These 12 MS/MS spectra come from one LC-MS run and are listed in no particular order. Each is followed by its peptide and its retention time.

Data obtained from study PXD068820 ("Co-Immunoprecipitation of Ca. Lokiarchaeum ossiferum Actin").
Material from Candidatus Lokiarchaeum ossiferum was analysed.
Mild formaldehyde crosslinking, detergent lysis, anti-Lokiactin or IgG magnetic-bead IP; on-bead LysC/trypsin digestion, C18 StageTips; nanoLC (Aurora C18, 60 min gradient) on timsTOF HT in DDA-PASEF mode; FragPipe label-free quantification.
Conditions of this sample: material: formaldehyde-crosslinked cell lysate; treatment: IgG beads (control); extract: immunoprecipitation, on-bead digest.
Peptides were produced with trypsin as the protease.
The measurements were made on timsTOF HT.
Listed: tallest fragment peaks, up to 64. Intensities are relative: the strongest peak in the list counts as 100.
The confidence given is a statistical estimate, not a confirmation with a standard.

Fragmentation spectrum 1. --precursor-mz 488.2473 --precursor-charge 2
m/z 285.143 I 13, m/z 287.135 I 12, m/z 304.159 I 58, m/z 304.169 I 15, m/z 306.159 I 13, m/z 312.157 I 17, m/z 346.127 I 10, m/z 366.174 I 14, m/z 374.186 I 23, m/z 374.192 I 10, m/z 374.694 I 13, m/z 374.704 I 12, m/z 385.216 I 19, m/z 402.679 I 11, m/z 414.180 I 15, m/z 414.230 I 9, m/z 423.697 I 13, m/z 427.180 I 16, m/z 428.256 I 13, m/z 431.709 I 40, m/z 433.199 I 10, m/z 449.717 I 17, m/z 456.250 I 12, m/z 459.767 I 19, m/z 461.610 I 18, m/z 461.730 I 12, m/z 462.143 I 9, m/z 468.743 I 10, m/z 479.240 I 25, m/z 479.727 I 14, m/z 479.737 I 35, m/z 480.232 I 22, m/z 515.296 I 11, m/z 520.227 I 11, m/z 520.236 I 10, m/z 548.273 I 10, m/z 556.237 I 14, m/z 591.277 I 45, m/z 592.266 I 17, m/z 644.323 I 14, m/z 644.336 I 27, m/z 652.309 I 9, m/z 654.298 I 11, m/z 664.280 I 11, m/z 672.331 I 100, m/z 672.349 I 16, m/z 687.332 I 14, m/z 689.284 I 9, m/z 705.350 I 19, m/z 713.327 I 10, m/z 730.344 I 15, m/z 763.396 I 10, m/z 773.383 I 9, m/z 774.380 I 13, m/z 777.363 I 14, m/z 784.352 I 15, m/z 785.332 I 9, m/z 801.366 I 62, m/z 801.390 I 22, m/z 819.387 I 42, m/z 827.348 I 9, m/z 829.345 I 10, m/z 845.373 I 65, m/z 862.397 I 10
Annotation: 304.159 is y2 +ER | 433.199 is y3 +E | 520.236 is y4 +S | 591.277 is y5 +A | 374.192 is y6++ +R | 862.397 is y7 +D | 431.709 is y7++ | 385.216 is b3 +IDR | 456.250 is b4 +A | 672.331 is b6 +SE | 801.366 is b7 +E | 287.135 is y2-NH3 | 730.344 is y6-NH3 | 845.373 is y7-NH3 | 784.352 is b7-NH3 | 428.256 is a4 | 644.336 is a6 | 479.240 is precursor-H2O++ | 479.737 is precursor-NH3++
Suggested sequence: IDRASEER
Posterior probability: 99%
RT: 10.2 min

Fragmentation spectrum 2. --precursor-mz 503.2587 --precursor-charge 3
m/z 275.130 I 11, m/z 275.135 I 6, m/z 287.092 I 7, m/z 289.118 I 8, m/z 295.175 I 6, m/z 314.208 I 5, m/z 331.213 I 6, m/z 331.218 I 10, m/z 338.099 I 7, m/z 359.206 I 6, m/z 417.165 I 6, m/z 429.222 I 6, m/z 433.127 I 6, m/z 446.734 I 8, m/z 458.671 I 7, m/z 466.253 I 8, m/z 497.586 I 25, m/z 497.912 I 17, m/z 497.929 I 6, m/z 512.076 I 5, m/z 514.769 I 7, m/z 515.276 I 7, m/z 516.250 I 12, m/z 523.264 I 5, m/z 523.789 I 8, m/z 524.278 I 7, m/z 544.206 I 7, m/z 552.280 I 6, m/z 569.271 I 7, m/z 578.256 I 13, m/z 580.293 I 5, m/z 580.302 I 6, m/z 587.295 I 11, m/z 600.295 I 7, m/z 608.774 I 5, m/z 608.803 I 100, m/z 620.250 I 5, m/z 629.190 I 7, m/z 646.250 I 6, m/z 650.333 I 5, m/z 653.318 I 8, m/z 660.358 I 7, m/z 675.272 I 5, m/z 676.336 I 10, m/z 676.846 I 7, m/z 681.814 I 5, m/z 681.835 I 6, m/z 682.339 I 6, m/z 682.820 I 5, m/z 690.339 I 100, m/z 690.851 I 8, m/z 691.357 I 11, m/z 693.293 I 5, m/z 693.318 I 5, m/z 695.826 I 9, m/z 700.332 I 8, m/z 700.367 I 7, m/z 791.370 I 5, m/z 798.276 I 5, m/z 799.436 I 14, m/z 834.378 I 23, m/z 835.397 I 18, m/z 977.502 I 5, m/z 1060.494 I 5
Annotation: 331.218 is y2 +RR | 359.206 is y6++ | 523.264 is y9++ +DNV | 580.293 is y10++ +N | 608.803 is y11++ +G | 690.339 is y12++ +Y | 578.256 is b5 | 791.370 is b7 +NV | 429.222 is y3-NH3 | 515.276 is y4-H2O | 516.250 is y4-NH3 | 587.295 is y5-NH3 | 700.367 is y6-NH3 | 799.436 is y7-NH3 | 514.769 is y9-NH3++ | 600.295 is y11-NH3++ | 681.814 is y12-NH3++ | 275.135 is b2-NH3 | 675.272 is b6-NH3 | 497.586 is precursor-NH3+++
Suggested sequence: KYGNDNVIASDRR
Posterior probability: 99%
RT: 17.9 min

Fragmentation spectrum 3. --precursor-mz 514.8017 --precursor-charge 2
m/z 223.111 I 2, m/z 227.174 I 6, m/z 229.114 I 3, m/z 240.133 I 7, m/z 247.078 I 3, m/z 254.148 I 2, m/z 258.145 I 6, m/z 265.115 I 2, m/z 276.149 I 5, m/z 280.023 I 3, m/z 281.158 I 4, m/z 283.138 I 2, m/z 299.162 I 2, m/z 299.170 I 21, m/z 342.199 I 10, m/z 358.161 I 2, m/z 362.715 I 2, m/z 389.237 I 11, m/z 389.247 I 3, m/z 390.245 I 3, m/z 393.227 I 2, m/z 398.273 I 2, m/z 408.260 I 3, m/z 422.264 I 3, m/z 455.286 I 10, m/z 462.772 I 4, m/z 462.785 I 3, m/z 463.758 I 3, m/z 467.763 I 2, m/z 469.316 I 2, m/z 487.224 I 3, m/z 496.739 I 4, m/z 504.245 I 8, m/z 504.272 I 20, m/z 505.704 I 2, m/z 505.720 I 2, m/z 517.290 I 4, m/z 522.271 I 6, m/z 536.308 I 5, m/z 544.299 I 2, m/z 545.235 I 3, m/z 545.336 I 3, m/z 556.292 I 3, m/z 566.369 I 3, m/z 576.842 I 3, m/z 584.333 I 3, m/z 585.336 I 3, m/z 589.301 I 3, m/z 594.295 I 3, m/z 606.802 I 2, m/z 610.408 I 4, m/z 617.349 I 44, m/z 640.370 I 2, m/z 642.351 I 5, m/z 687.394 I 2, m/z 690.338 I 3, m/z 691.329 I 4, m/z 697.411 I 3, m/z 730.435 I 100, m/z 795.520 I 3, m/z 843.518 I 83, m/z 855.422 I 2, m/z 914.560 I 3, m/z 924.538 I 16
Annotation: 389.237 is y3 +IEK | 504.272 is y4 +D | 617.349 is y5 +I | 730.435 is y6 +L | 843.518 is y7 +L | 422.264 is y7++ | 914.560 is y8 +A | 299.170 is b3 +NAL | 640.370 is b6 +LID | 258.145 is y2-H2O | 281.158 is b3-H2O | 227.174 is LL internal | 358.161 is DIE internal | 455.286 is LLID internal
Suggested sequence: NALLIDIEK
Posterior probability: 99%
RT: 44.7 min

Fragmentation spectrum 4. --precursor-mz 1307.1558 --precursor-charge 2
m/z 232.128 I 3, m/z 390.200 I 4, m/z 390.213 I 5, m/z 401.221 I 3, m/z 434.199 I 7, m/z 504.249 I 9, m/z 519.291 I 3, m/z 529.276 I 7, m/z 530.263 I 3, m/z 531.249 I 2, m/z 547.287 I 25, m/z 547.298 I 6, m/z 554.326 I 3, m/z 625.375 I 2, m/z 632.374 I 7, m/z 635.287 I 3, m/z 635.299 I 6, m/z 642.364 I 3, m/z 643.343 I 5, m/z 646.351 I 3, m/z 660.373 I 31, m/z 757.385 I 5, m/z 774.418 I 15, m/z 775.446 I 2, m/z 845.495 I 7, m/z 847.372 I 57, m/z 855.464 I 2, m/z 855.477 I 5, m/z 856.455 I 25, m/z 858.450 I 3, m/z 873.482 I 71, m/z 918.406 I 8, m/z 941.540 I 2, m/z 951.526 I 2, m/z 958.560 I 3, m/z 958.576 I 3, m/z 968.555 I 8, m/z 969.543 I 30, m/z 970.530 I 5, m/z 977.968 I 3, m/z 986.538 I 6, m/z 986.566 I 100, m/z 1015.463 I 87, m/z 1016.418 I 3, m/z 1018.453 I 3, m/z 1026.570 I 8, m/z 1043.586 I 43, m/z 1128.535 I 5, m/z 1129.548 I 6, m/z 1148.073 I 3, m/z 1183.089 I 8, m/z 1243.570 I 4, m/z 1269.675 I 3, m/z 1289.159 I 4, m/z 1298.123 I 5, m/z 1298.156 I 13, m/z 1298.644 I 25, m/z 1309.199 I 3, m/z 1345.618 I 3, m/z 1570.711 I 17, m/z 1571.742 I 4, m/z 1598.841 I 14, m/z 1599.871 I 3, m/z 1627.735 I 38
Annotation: 390.213 is y4 | 504.249 is y5 +N | 635.299 is y6 +M | 847.372 is y8 +PD | 918.406 is y9 +A | 1015.463 is y10 +P | 1128.535 is y11 +I | 1243.570 is y12 +D | 1570.711 is y15 +PET | 1627.735 is y16 +G | 1183.089 is y23++ | 434.199 is b4 | 547.287 is b5 +I | 660.373 is b6 +I | 774.418 is b7 +N | 873.482 is b8 +V | 986.566 is b9 +I | 1043.586 is b10 +G | 1269.675 is b12 +PE | 1598.841 is b15 +TDI | 529.276 is b5-H2O | 530.263 is b5-NH3 | 642.364 is b6-H2O | 643.343 is b6-NH3 | 757.385 is b7-NH3 | 855.477 is b8-H2O | 856.455 is b8-NH3 | 968.555 is b9-H2O | 969.543 is b9-NH3 | 1026.570 is b10-NH3 | 519.291 is a5 | 632.374 is a6 | 958.576 is a9 | 1298.156 is precursor-H2O++ | 1298.644 is precursor-NH3++ | 1129.548 is y11 13C
Suggested sequence: FTANIINVIGPETDIPAPDMNTGGR
Posterior probability: 99%
RT: 59.7 min

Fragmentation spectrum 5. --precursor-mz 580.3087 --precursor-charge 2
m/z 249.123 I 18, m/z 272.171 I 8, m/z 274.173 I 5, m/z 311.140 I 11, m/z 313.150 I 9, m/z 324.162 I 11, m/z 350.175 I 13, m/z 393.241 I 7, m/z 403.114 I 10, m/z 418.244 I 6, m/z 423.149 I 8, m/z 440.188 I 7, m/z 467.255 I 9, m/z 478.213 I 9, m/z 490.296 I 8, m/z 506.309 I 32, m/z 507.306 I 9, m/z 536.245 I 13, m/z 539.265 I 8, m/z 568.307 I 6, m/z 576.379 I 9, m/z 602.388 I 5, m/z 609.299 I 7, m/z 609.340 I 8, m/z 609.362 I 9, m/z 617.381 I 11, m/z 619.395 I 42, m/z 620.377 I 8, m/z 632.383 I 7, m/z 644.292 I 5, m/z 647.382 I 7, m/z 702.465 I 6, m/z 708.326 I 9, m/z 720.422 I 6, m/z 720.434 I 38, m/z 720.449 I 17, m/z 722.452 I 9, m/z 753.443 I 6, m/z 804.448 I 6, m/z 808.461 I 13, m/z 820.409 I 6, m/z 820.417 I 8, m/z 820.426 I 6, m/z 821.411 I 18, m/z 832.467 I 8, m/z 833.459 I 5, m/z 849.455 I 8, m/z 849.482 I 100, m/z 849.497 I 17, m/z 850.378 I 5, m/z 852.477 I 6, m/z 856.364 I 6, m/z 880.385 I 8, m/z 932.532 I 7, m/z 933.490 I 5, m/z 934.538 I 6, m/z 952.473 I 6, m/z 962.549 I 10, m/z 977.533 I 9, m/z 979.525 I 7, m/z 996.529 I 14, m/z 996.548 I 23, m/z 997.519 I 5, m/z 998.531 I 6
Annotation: 506.309 is y4 | 619.395 is y5 +L | 720.434 is y6 +T | 849.482 is y7 +E | 996.548 is y8 +F | 311.140 is b2 +YF | 440.188 is b3 +E | 832.467 is y7-NH3 | 979.525 is y8-NH3 | 820.426 is b7-H2O
Suggested sequence: YFETLLAFR
Posterior probability: 99%
RT: 56.2 min

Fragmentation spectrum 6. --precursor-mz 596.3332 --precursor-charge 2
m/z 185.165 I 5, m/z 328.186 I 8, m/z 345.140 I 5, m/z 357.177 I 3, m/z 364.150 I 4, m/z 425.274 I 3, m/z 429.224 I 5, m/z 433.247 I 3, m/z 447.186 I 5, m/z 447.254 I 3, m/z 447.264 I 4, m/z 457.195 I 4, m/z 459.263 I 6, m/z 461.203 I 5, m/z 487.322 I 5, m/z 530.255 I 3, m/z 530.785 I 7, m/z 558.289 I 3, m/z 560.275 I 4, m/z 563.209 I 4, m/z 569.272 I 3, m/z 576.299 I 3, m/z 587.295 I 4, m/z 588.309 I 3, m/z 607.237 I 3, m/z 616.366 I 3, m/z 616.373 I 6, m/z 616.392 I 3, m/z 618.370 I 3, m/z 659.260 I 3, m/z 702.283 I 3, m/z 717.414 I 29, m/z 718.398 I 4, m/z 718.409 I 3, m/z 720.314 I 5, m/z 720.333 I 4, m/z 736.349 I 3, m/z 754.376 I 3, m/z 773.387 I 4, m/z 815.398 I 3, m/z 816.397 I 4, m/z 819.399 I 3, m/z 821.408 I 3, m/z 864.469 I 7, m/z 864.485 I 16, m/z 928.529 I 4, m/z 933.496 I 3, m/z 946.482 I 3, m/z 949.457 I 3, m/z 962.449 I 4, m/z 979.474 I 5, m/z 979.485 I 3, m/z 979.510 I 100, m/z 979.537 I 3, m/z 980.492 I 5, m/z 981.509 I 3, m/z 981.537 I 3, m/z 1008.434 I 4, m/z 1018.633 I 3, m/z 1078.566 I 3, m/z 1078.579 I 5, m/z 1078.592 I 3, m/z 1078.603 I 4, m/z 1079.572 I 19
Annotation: 487.322 is y4 | 616.366 is y5 +E | 717.414 is y6 +T | 864.485 is y7 +F | 979.510 is y8 +D | 1078.579 is y9 +V | 328.186 is b3 +LVD | 576.299 is b5 +FT | 819.399 is b7 +EN | 530.785 is y9-H2O++ | 558.289 is b5-H2O | 185.165 is a2 | 345.140 is TEN internal | 357.177 is ENL internal | 364.150 is DFT internal
Suggested sequence: LVDFTENLLK
Posterior probability: 99%
RT: 50.9 min

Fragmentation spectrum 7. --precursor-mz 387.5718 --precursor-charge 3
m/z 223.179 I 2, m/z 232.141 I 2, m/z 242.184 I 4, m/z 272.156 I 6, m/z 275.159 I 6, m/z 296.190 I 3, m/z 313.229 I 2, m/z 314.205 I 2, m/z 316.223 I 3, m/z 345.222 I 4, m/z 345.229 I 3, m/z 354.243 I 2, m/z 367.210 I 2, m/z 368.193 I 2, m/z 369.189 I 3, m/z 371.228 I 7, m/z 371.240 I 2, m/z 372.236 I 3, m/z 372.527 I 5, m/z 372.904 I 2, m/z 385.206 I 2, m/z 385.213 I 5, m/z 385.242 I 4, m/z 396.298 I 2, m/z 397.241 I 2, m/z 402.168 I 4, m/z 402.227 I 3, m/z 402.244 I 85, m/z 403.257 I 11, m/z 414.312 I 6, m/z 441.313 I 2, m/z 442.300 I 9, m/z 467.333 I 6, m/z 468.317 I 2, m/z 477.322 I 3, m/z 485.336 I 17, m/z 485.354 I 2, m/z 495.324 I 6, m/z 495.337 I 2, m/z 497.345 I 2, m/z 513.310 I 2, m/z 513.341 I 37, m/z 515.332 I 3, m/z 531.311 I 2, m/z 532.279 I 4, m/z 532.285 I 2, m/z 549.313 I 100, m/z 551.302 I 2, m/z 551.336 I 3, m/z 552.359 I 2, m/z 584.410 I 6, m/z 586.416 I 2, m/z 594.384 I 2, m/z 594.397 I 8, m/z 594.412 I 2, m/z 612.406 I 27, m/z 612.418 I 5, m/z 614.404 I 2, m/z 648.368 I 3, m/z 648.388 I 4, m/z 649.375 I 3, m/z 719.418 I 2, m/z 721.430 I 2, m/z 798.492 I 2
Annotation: 232.141 is y2 +GR | 345.222 is y3 +L | 402.244 is y4 +G | 549.313 is y5 +F | 275.159 is y5++ | 648.388 is y6 +V | 719.418 is y7 +A | 242.184 is b2 +KL | 442.300 is b4 +TV | 513.341 is b5 +A | 612.406 is b6 +V | 385.213 is y4-NH3 | 532.285 is y5-NH3 | 495.324 is b5-H2O | 594.397 is b6-H2O | 371.240 is b7-H2O++ | 798.492 is b8-H2O | 584.410 is a6 | 314.205 is LTV internal | 371.228 is TVAV internal | 385.242 is LTVA internal
Suggested sequence: KLTVAVFGLGR
Posterior probability: 90%
RT: 45.6 min

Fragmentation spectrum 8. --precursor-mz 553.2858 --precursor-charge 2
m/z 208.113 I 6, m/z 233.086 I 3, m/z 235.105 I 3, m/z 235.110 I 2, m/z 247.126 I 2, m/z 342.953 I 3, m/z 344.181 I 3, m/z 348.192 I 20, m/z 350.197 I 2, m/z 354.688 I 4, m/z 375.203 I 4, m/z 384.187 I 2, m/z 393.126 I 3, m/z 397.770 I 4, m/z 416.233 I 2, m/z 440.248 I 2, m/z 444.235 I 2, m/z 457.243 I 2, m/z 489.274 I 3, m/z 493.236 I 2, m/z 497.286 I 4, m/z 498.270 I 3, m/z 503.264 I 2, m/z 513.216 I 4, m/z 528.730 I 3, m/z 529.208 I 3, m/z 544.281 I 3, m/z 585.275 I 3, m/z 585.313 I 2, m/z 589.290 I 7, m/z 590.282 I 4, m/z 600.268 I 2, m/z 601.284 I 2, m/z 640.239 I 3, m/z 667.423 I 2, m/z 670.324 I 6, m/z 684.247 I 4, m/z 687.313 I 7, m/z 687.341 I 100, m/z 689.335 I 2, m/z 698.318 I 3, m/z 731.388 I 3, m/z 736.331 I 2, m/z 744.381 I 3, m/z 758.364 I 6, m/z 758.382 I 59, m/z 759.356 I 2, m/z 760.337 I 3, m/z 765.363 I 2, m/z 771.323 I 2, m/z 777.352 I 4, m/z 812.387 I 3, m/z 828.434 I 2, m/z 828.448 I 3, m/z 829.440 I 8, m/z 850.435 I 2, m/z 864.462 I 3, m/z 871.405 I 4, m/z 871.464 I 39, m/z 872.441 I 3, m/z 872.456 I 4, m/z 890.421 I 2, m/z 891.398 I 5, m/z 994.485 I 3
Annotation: 375.203 is y3 +AER | 503.264 is y4 +Q | 590.282 is y5 +S | 687.341 is y6 +P | 344.181 is y6++ | 758.382 is y7 +A | 871.464 is y8 +I | 235.110 is b2 +SF | 348.192 is b3 +I | 670.324 is y6-NH3 | 498.270 is b5-H2O | 585.313 is b6-H2O | 544.281 is precursor-H2O++ | 384.187 is APSQ internal
Suggested sequence: SFIAPSQAER
Posterior probability: 99%
RT: 28.1 min

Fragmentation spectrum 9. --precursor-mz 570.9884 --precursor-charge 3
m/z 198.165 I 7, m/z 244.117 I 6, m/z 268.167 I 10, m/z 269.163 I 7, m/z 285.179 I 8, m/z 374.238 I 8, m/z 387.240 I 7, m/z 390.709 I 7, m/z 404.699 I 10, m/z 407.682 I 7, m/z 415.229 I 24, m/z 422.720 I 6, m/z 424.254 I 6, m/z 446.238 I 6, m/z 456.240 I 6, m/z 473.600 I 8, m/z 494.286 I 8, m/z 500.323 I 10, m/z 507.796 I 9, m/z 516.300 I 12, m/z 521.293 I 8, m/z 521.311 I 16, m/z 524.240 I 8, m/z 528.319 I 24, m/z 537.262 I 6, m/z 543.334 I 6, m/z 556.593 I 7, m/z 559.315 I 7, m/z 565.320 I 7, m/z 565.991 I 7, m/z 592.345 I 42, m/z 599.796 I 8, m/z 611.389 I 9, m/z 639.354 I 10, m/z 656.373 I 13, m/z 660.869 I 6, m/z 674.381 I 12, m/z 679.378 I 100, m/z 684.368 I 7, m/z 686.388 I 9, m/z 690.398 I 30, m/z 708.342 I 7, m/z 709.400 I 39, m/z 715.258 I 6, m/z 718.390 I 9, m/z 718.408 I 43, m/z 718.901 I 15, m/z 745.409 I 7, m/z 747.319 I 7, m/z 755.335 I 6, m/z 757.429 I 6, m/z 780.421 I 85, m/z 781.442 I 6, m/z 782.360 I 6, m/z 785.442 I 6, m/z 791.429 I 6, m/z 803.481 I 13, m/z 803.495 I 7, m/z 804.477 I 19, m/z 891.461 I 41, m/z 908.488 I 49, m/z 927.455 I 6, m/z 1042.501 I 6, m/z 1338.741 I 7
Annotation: 374.238 is y3 +LNK | 521.311 is y4 +F | 592.345 is y5 +A | 679.378 is y6 +S | 780.421 is y7 +T | 390.709 is y7++ | 908.488 is y8 +Q | 1338.741 is y12 | 718.408 is y13++ +P | 543.334 is b5 | 690.398 is b6 +F | 803.481 is b7 +L | 891.461 is y8-NH3 | 446.238 is y8-NH3++ | 660.869 is y12-H2O++ | 709.400 is y13-H2O++ | 507.796 is b9-H2O++ | 565.320 is precursor-NH3+++ | 268.167 is PGL internal | 528.319 is PGLFL internal | 656.373 is PGLFLQ internal
Suggested sequence: FKPGLFLQTSAFLNK
Posterior probability: 99%
RT: 53.6 min

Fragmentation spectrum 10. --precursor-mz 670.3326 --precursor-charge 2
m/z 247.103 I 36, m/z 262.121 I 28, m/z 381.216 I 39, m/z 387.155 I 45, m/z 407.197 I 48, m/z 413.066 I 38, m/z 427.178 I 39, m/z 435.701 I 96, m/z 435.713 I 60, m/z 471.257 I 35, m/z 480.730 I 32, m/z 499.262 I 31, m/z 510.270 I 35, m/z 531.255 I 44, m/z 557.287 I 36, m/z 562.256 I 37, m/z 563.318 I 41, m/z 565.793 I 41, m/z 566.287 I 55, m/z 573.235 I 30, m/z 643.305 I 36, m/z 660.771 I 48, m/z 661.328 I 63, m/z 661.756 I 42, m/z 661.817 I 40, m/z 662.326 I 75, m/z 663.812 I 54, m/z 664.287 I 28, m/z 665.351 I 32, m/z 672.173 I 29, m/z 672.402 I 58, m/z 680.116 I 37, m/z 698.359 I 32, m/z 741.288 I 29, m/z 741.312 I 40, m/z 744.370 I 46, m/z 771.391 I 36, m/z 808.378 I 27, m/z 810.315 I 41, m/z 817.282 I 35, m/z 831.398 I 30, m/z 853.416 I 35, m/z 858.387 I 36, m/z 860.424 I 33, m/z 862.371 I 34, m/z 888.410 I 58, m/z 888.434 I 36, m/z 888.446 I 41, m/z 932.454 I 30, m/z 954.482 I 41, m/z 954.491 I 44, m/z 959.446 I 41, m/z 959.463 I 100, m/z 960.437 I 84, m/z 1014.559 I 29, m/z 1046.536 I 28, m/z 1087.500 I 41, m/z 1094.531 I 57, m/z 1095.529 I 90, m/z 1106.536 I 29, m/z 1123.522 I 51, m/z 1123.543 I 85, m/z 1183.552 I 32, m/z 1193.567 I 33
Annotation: 381.216 is y3 +YAK | 954.491 is y10 | 1183.552 is y12 +ND | 499.262 is b4 | 643.305 is b6 +GS | 744.370 is b7 +T | 831.398 is b8 +S | 888.410 is b9 +G | 959.446 is b10 +A | 1193.567 is b12 +YA | 407.197 is b8-H2O++ | 435.713 is b9-H2O++ | 860.424 is a9 | 661.328 is precursor-H2O++ | 661.817 is precursor-NH3++
Suggested sequence: RNDIGSTSGAYAK
Posterior probability: 99%
RT: 17.5 min

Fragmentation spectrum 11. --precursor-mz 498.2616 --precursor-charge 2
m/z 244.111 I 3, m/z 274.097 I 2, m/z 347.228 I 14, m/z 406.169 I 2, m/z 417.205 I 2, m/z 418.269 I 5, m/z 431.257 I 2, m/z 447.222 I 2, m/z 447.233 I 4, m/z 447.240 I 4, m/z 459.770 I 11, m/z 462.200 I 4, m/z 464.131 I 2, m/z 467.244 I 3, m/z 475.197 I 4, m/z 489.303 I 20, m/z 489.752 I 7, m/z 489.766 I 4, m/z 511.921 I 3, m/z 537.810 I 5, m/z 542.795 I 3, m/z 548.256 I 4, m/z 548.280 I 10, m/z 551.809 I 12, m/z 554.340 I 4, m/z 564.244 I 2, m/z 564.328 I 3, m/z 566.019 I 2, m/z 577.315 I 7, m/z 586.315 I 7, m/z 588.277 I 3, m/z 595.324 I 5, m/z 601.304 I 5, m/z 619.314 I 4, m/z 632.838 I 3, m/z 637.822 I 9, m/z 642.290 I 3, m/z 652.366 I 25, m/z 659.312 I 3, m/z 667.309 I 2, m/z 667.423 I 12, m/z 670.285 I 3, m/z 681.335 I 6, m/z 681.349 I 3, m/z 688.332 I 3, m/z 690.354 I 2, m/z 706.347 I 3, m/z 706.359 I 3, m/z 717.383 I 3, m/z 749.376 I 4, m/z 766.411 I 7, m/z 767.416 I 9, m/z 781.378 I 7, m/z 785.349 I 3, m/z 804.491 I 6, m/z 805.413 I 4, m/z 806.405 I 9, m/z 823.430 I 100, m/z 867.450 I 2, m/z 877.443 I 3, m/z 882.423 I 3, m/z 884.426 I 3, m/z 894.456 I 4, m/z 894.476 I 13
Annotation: 347.228 is y3 +SLK | 418.269 is y4 +A | 489.303 is y5 +A | 652.366 is y6 +Y | 766.411 is y7 +N | 823.430 is y8 +G | 894.476 is y9 +A | 749.376 is y7-NH3 | 805.413 is y8-H2O | 806.405 is y8-NH3 | 877.443 is y9-NH3 | 489.752 is precursor-NH3++ | 406.169 is AGNY internal
Suggested sequence: TAGNYAASLK
Posterior probability: 99%
RT: 23.8 min

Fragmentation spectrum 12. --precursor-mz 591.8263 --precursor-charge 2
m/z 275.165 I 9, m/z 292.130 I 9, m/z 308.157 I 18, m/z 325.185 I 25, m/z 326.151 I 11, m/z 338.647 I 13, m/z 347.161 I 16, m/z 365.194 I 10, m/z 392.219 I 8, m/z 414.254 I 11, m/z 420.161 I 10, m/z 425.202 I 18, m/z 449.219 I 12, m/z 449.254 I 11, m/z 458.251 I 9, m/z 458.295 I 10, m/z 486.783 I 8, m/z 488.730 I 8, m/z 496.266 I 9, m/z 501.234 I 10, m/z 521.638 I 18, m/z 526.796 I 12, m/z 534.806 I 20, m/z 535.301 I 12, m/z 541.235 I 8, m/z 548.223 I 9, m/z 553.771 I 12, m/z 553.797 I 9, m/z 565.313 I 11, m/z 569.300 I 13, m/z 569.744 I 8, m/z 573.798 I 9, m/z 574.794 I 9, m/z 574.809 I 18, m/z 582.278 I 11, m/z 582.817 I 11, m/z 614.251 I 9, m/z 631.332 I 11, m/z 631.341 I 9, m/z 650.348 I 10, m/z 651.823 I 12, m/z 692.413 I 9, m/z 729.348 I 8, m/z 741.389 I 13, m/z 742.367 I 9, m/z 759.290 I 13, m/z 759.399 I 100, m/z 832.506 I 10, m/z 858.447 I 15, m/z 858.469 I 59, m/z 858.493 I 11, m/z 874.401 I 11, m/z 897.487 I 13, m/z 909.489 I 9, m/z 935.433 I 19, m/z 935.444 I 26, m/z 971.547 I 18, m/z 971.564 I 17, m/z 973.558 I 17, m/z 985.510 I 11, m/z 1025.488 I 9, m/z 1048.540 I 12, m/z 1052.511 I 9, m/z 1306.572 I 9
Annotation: 631.341 is y5 | 759.399 is y6 +Q | 858.469 is y7 +V | 971.547 is y8 +I | 534.806 is y9++ +P | 325.185 is b3 +NPI | 741.389 is y6-H2O | 742.367 is y6-NH3 | 308.157 is b3-NH3 | 582.817 is precursor-H2O++
Suggested sequence: NPIVQENIQK
Posterior probability: 99%
RT: 26.5 min